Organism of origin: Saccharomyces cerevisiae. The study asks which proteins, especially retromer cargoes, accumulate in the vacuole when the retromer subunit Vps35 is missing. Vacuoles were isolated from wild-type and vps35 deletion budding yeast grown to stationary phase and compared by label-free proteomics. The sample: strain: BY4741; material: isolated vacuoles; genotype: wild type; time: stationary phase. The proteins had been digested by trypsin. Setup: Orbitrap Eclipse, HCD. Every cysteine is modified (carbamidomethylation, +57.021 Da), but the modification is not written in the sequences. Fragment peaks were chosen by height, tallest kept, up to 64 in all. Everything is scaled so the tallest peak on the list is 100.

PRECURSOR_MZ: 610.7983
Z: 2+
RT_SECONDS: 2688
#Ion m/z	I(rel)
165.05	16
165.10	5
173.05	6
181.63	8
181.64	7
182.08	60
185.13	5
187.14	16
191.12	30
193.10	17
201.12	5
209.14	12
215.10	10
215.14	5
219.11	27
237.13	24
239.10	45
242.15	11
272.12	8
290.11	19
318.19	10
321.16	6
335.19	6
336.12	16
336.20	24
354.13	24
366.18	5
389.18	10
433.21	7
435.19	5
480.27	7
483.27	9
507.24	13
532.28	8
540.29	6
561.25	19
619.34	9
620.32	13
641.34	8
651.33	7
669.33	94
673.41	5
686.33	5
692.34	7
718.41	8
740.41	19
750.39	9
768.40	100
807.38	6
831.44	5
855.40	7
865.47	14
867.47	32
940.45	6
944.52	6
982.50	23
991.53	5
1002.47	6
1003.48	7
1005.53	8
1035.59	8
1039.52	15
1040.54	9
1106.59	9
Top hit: HVVFGEVVDGY, probability 99%
PTMs: none | Chemical formula: C57H81N13O17 | Share of listed intensity explained: 60% | Source protein: Peptidyl-prolyl cis-trans isomerase (CPR1, P14832) | Protein positions: 124-134 | Organism: Saccharomyces cerevisiae
Fragment annotation:
m/z 182.08: y_1
m/z 239.10: y_2
m/z 354.13: y_3
m/z 237.13: b_2
m/z 336.20: b_3
m/z 483.27: b_4
m/z 540.29: b_5
m/z 669.33: b_6
m/z 768.40: b_7
m/z 867.47: b_8
m/z 982.50: b_9
m/z 1039.52: b_10
m/z 336.12: y_3-H2O
m/z 435.19: y_4-H2O
m/z 318.19: b_3-H2O
m/z 651.33: b_6-H2O
m/z 750.39: b_7-H2O
m/z 209.14: a_2
m/z 641.34: a_6
m/z 740.41: a_7
m/z 173.05: internal DG
m/z 215.10: internal VD
m/z 272.12: internal VDG
m/z 433.21: internal VFGE